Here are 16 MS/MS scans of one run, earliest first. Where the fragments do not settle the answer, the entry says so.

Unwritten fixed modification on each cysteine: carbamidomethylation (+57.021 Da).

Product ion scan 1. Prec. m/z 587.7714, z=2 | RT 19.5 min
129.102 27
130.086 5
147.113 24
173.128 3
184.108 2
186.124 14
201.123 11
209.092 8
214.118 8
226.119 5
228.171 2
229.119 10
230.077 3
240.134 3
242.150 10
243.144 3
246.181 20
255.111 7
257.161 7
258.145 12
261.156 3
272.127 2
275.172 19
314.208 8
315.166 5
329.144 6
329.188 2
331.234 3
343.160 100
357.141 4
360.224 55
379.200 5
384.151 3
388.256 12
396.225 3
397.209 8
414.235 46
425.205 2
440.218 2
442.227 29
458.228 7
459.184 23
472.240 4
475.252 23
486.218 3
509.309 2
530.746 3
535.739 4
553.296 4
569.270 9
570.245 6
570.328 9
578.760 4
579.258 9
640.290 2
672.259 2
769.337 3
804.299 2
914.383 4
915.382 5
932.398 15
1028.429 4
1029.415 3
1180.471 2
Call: NKYEDEINK with a sodium ion in place of a proton (+21.982 Da) (unlocalised) [0.40] / another sequence or form [0.60]
Peaks accounted for: {"129.102": "y1-18", "130.086": "y1-17", "147.113": "y1", "226.119": "b2-17", "243.144": "b2", "261.156": "y2", "530.746": "y8^2", "578.760": "precursor-18^2", "579.258": "precursor-17^2", "640.290": "y5", "672.259": "b5", "769.337": "y6", "914.383": "b7", "915.382": "y7-17", "932.398": "y7", "1028.429": "b8"}

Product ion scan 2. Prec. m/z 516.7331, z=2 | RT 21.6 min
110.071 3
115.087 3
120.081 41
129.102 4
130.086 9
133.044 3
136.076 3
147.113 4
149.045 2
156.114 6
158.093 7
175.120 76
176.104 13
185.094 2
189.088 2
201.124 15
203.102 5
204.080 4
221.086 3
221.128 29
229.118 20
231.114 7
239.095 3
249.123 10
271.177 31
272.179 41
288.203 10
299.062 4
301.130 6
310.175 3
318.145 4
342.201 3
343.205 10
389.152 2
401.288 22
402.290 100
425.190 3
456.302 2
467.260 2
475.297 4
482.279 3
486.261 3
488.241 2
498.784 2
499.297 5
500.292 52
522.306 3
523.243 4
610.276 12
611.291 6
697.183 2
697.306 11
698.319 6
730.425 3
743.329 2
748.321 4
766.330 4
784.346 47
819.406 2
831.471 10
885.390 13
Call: FTSSSSSSSR [0.99]
Matched intensity: 37%
Organism: Homo sapiens
Peaks accounted for: {"120.081": "imm F", "158.093": "y1-17", "175.120": "y1", "221.128": "a2", "231.114": "b2-18", "249.123": "b2", "318.145": "b3-18", "523.243": "y5", "610.276": "y6", "697.306": "y7", "766.330": "y8-18", "784.346": "y8", "885.390": "y9"}

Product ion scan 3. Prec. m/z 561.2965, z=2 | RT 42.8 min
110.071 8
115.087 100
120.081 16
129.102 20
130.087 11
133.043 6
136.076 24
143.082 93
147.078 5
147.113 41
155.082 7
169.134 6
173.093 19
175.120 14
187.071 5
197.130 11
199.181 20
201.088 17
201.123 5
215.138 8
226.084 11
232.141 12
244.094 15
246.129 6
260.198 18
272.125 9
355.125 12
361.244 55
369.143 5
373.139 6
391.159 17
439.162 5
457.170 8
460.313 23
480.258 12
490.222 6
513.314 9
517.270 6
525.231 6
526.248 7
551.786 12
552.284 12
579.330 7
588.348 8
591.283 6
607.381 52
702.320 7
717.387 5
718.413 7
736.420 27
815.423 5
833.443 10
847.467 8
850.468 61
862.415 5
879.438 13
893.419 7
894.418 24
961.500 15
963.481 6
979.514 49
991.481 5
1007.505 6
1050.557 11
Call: AAENEFVTLK [0.99]
Matched intensity: 69%
Peaks accounted for: {"115.087": "a2", "120.081": "imm F", "129.102": "y1-18", "130.087": "y1-17", "143.082": "b2", "147.113": "y1", "173.093": "internal AE-28", "197.130": "internal TL-18", "201.088": "internal AE", "201.123": "internal VT", "215.138": "internal TL", "226.084": "internal EN-18", "244.094": "internal EN", "260.198": "y2", "272.125": "b3", "361.244": "y3", "369.143": "b4-17", "460.313": "y4", "517.270": "y9-17^2", "552.284": "precursor-18^2", "607.381": "y5", "718.413": "y6-18", "736.420": "y6", "833.443": "y7-17", "850.468": "y7", "961.500": "y8-18", "979.514": "y8", "1050.557": "y9"}

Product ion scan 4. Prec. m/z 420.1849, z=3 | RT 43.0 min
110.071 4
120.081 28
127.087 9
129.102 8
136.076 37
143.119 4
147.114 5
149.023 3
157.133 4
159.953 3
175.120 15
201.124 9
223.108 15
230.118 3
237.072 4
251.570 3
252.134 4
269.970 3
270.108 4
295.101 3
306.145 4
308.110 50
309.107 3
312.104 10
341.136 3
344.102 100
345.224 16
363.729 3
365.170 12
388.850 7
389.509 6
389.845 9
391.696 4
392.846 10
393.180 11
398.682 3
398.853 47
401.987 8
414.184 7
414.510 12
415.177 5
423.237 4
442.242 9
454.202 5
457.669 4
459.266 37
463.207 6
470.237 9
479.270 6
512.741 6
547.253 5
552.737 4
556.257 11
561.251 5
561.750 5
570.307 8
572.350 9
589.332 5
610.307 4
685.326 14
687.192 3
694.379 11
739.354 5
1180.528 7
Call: M(+15.99)SVEADINGLR with a calcium ion in place of two protons (+37.947 Da); the site is not settled [0.90]
Peaks accounted for: {"175.120": "y1", "306.145": "a3", "345.224": "y3", "398.682": "y7^2", "398.853": "precursor-64^3", "414.184": "precursor-18^3", "414.510": "precursor-17^3", "442.242": "y4-17", "454.202": "y8-18^2", "459.266": "y4", "463.207": "y8^2", "512.741": "y9^2", "547.253": "y10-18^2", "556.257": "y10^2", "572.350": "y5", "687.192": "b6"}

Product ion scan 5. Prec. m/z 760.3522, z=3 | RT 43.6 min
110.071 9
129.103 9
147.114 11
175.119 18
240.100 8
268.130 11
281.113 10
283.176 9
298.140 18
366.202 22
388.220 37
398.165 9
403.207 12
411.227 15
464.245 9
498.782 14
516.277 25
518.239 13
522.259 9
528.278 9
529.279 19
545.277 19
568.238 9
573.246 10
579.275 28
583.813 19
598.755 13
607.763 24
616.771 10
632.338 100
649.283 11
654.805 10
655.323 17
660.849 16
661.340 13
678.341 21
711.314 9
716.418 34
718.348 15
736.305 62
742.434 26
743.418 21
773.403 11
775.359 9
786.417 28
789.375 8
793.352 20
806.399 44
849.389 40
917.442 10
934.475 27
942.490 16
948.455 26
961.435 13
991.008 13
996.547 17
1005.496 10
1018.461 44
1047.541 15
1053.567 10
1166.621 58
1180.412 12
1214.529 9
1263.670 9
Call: SQM(+15.99)QTHISDTSVVLSMDNNR [0.90]
Matched intensity: 21%
Peaks accounted for: {"110.071": "imm H", "175.119": "y1", "403.207": "y3", "518.239": "y4", "573.246": "b10^2", "607.763": "b11-18^2", "616.771": "b11^2", "649.283": "y5", "736.305": "y6", "849.389": "y7", "948.455": "y8", "1047.541": "y9", "1214.529": "b11-18"}

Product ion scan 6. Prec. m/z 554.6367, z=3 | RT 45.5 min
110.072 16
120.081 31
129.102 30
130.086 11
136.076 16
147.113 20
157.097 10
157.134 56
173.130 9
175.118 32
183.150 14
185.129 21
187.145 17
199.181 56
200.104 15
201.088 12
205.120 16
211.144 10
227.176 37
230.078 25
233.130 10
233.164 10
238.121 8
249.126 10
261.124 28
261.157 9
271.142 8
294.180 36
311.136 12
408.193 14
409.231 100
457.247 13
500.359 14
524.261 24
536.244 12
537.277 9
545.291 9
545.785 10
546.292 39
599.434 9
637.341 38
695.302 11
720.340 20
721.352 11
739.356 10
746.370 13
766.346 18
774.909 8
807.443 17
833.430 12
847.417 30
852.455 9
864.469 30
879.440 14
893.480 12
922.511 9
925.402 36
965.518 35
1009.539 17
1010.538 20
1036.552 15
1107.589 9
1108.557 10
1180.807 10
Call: LLEAQAATGGIIDPHR [0.99]
Matched intensity: 37%
Organism: Homo sapiens
Peaks accounted for: {"110.072": "imm H", "175.118": "y1", "199.181": "a2", "205.120": "y3^2", "227.176": "b2", "271.142": "internal AQA", "409.231": "y3", "524.261": "y4", "545.291": "y11-18^2", "545.785": "y11-17^2", "637.341": "y5", "774.909": "y15^2", "807.443": "y7", "864.469": "y8", "965.518": "y9", "1036.552": "y10", "1107.589": "y11"}

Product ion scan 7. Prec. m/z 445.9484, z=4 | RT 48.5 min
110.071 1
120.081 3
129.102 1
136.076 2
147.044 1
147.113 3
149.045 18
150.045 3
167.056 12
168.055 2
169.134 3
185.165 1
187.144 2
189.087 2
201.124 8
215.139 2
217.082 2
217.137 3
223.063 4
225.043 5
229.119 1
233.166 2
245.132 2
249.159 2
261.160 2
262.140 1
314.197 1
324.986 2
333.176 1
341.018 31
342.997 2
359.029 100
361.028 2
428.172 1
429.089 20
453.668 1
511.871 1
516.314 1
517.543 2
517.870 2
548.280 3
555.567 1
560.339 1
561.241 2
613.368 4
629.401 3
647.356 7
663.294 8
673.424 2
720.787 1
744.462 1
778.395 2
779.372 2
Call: VIEHIMEDLDTNADK plus a calcium ion in place of two protons (+37.947 Da), site not determined [0.40] / another sequence or form [0.60]
Peaks accounted for: {"110.071": "imm H", "129.102": "y1-18", "147.113": "y1", "185.165": "a2", "262.140": "y2", "333.176": "y3", "561.241": "y14^3", "663.294": "y6"}

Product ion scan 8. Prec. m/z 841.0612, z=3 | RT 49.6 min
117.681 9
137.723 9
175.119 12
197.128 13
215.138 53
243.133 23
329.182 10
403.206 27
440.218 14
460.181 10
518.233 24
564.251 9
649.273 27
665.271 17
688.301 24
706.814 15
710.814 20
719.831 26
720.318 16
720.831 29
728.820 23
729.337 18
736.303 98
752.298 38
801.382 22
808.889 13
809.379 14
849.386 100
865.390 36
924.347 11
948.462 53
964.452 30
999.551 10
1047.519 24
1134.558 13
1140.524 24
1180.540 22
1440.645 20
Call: ELSQM(+15.99)QTHISDTSVVLSMDNNR [0.90]
Matched intensity: 55%
Peaks accounted for: {"175.119": "y1", "215.138": "a2", "243.133": "b2", "329.182": "internal LSQ", "403.206": "y3", "440.218": "b4-18", "518.233": "y4", "649.273": "y5", "710.814": "y13-17^2", "728.820": "b13-18^2", "736.303": "y6", "849.386": "y7", "948.462": "y8", "1047.519": "y9", "1134.558": "y10"}

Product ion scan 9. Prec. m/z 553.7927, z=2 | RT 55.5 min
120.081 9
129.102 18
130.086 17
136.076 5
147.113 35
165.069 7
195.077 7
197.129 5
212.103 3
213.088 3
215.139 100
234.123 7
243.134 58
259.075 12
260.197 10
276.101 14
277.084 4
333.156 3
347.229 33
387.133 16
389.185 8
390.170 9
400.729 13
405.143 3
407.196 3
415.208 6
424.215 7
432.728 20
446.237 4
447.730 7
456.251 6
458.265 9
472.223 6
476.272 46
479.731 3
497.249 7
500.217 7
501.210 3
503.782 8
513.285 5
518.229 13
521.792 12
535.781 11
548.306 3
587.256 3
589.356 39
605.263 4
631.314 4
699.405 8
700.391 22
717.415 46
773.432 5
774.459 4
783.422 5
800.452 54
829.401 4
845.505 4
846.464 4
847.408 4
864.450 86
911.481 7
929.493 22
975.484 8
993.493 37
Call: LEM(+15.99)QIESLK [0.99]
Matched intensity: 83%
Organism: Homo sapiens
Peaks accounted for: {"129.102": "y1-18", "130.086": "y1-17", "147.113": "y1", "215.139": "a2", "243.134": "b2", "259.075": "internal EM(+15.99)-18", "260.197": "y2", "276.101": "internal M(+15.99)Q", "277.084": "internal EM(+15.99)", "347.229": "y3", "387.133": "internal EM(+15.99)Q-18", "389.185": "internal M(+15.99)QI", "390.170": "b3", "400.729": "y7-64^2", "405.143": "internal EM(+15.99)Q", "424.215": "y7-17^2", "432.728": "y7^2", "458.265": "y4-18", "476.272": "y4", "497.249": "y8^2", "500.217": "b4-18", "518.229": "b4", "521.792": "precursor-64^2", "589.356": "y5", "631.314": "b5", "699.405": "y6-18", "700.391": "y6-17", "717.415": "y6", "800.452": "y7-64", "864.450": "y7", "929.493": "y8-64", "975.484": "y8-18", "993.493": "y8"}

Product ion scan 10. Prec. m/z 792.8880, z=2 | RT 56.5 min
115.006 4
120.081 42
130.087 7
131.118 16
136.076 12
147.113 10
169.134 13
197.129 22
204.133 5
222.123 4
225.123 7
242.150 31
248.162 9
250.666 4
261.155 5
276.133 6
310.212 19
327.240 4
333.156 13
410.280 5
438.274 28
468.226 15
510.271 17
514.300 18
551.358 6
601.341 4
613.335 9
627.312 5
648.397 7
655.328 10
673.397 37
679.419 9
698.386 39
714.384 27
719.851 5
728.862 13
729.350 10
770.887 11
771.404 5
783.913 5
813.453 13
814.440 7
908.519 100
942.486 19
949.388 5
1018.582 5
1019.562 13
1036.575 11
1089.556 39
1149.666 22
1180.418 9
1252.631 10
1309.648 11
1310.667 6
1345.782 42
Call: GAFGYFEVTHDITK [0.99]
Matched intensity: 31%
Organism: Homo sapiens
Peaks accounted for: {"120.081": "imm F", "130.087": "y1-17", "136.076": "imm Y", "147.113": "y1", "248.162": "y2", "276.133": "b3", "333.156": "b4", "613.335": "y5", "655.328": "y11^2", "714.384": "y6", "719.851": "y12-18^2", "728.862": "y12^2", "813.453": "y7", "942.486": "y8", "1089.556": "y9", "1252.631": "y10", "1309.648": "y11"}

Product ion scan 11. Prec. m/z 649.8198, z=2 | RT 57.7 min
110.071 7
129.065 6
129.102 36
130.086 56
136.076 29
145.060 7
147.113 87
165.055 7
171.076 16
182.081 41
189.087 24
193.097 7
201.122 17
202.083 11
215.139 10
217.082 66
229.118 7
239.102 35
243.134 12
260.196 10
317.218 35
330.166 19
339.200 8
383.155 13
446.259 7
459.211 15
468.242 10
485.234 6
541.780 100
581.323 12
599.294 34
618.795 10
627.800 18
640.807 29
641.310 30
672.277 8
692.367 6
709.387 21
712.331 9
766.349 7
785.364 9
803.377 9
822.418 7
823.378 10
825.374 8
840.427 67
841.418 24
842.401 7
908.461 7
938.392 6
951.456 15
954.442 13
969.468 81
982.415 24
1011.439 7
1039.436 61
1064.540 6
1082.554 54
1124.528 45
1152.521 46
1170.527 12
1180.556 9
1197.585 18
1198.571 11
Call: TDLEMQIEGLK with a sodium ion in place of a proton (+21.982 Da) (unlocalised) [0.90]
Peaks accounted for: {"129.102": "y1-18", "130.086": "y1-17", "147.113": "y1", "189.087": "a2", "201.122": "internal DL-28", "215.139": "internal LE-28", "217.082": "b2", "229.118": "internal DL", "243.134": "internal LE", "260.196": "y2", "317.218": "y3", "330.166": "b3", "459.211": "b4", "468.242": "y4", "485.234": "y8^2", "541.780": "y9^2", "581.323": "y5", "599.294": "y10^2", "640.807": "precursor-18^2", "641.310": "precursor-18^2 13C", "709.387": "y6", "822.418": "y7-18", "840.427": "y7", "951.456": "y8-18", "969.468": "y8", "982.415": "b8", "1011.439": "a9", "1039.436": "b9", "1064.540": "y9-18", "1082.554": "y9", "1124.528": "a10", "1152.521": "b10", "1180.556": "y10-17", "1197.585": "y10"}

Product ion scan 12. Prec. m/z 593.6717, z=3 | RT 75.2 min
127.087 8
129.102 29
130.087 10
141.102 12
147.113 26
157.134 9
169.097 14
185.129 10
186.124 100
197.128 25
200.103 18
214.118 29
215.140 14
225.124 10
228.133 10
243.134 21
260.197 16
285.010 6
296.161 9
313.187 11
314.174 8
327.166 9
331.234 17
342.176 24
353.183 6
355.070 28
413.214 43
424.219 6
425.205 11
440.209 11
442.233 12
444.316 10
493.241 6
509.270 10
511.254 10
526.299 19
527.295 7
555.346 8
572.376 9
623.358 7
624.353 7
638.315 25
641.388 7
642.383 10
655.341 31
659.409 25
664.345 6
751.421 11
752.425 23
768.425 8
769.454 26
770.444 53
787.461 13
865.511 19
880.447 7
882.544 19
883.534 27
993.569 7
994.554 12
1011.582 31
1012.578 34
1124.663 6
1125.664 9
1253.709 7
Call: unidentified

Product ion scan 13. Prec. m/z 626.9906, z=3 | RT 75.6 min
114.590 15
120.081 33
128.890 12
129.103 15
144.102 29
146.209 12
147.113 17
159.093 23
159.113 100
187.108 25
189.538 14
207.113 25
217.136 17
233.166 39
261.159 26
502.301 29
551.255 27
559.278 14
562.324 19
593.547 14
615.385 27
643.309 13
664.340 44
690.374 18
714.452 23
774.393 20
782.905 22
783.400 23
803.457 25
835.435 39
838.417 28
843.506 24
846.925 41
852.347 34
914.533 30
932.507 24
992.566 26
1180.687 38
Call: SVQNDSQAIAEVLNQLK and a sodium ion in place of a proton (+21.982 Da), position not fixed by the fragments [0.90]
Organism: Homo sapiens
Peaks accounted for: {"129.103": "y1-18", "147.113": "y1", "159.113": "a2", "187.108": "b2", "502.301": "y4", "615.385": "y5", "714.452": "y6", "774.393": "y14-17^2", "782.905": "y14^2", "783.400": "y14^2 13C", "838.417": "y15-17^2", "843.506": "y7", "846.925": "y15^2", "852.347": "b8", "914.533": "y8"}

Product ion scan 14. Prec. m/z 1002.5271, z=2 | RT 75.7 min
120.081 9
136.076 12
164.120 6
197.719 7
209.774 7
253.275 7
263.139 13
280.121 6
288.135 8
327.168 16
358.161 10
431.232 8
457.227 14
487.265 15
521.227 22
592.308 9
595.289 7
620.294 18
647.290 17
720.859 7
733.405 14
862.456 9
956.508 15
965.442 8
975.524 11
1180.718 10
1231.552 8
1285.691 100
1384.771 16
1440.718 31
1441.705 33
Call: YVEEVVPNVIEPSFGLGR [0.90]
Matched intensity: 49%
Organism: Homo sapiens
Peaks accounted for: {"120.081": "imm F", "136.076": "imm Y", "263.139": "b2", "358.161": "internal VEE", "521.227": "b4", "620.294": "b5", "733.405": "y7", "862.456": "y8", "975.524": "y9", "1285.691": "y12", "1384.771": "y13"}

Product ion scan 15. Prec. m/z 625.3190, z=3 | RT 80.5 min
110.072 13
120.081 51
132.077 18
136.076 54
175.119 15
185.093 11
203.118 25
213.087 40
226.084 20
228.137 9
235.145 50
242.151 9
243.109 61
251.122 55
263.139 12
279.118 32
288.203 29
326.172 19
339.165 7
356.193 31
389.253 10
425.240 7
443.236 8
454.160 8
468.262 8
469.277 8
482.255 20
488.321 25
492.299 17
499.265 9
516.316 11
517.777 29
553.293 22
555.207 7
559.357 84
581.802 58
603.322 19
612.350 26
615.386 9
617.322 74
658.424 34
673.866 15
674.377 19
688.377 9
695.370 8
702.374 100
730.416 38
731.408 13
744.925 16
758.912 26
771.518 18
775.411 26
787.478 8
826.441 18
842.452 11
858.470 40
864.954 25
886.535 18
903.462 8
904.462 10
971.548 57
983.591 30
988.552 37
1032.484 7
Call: QNLEPLFEQYIN(-17.03)NLR [0.35] / QNLEPLFEQYINN(-17.03)LR [0.35] / another sequence or form [0.30]
Peaks accounted for, assuming the first: {"120.081": "imm F", "136.076": "imm Y", "175.119": "y1", "226.084": "b2-17", "243.109": "b2", "288.203": "y2", "339.165": "b3-17", "356.193": "b3", "499.265": "y4", "612.350": "y5", "695.370": "b6", "775.411": "y6", "842.452": "b7", "903.462": "y7"}

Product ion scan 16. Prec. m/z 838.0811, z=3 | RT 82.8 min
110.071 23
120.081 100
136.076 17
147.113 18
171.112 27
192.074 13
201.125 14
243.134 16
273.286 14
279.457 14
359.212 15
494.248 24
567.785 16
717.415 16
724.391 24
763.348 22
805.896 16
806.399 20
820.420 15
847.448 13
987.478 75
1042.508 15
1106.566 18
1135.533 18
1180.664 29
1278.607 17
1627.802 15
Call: GIGMGM(+15.99)TVPISFAVFPNEDGSLQK as its M+1 isotope [0.45] / GIGM(+15.99)GMTVPISFAVFPNEDGSLQK as its M+1 isotope [0.45]
Organism: Homo sapiens
Peaks accounted for, assuming the first: {"120.081": "imm F", "147.113": "y1", "171.112": "b2", "201.125": "internal TV", "494.248": "y9^2", "567.785": "y10^2", "763.348": "b8", "987.478": "y9", "1042.508": "b11-18", "1278.607": "b13"}

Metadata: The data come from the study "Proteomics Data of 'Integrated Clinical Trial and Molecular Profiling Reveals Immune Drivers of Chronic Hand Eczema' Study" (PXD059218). The material is from Homo sapiens. 4-mm lesional hand skin biopsies (or serum); trypsin digestion; label-free shotgun LC-MS/MS on an Orbitrap Exploris 480. The digestion used trypsin. Instrument used: Orbitrap Exploris 480. Fragmentation used: HCD.